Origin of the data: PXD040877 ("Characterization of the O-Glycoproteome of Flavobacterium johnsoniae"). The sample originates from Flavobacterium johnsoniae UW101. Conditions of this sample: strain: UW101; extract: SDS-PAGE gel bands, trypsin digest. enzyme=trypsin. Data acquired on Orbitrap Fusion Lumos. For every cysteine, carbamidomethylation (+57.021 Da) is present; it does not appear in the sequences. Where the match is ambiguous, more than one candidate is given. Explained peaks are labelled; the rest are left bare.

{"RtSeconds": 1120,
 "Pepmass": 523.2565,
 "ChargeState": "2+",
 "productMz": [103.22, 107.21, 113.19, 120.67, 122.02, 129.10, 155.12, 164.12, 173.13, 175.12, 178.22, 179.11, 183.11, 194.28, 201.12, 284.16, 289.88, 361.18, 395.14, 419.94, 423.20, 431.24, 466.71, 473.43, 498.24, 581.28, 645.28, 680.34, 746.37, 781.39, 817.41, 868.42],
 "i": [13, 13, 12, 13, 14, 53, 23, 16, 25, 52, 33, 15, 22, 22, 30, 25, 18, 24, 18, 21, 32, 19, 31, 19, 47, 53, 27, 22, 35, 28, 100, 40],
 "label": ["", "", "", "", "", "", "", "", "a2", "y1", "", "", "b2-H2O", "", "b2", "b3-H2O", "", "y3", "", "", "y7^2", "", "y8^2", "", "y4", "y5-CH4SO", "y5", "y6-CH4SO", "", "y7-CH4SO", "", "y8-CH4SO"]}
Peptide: LSTVM[+15.9949]HADR
Assignment confidence: 0.99
PTMs: oxidation on M5
Formula: C42H72N14O15S
Precursor error: -3.6 ppm
Intensity explained: 50%
Observed mass: 1044.498 Da
Stretches of unproven order: T3-V4, A7-D8